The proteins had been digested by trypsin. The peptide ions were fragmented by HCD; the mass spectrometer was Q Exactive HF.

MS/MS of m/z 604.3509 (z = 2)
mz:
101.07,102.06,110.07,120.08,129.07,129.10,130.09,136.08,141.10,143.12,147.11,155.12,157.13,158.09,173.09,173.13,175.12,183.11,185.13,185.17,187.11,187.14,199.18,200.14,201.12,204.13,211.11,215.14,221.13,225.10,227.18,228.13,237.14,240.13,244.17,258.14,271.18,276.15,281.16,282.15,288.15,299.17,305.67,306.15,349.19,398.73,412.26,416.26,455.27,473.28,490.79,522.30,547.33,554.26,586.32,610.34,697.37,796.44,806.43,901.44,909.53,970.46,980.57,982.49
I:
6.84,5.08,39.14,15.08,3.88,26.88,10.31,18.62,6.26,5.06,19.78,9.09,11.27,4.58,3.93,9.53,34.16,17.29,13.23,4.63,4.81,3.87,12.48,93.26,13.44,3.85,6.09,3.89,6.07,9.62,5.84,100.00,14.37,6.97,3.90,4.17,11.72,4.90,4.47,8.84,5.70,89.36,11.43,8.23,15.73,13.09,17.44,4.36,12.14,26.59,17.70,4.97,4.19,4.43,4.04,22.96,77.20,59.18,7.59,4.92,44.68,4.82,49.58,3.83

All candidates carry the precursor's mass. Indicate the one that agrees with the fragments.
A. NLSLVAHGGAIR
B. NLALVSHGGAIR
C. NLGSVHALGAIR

B = NLALVSHGGAIR. Counting the matched b and y ions gives 9 for A, 17 for B and 6 for C.

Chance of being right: 0.99
Peaks accounted for: 101.07 (internal GA-CO), 110.07 (imm(H)), 129.07 (internal GA), 157.13 (internal LA-CO), 158.09 (y1-NH3), 175.12 (y1), 185.13 (internal LA), 187.11 (internal VS), 200.14 (a2), 211.11 (b2-NH3), 225.10 (internal SH), 228.13 (b2), 271.18 (a3), 281.16 (b3-H2O), 282.15 (b3-NH3), 299.17 (b3), 305.67 (y6^2), 349.19 (y7^2), 398.73 (y8^2), 412.26 (b4), 416.26 (y4), 455.27 (y9^2), 473.28 (y5), 490.79 (y10^2), 547.33 (y11^2), 610.34 (y6), 697.37 (y7), 796.44 (y8), 909.53 (y9), 980.57 (y10)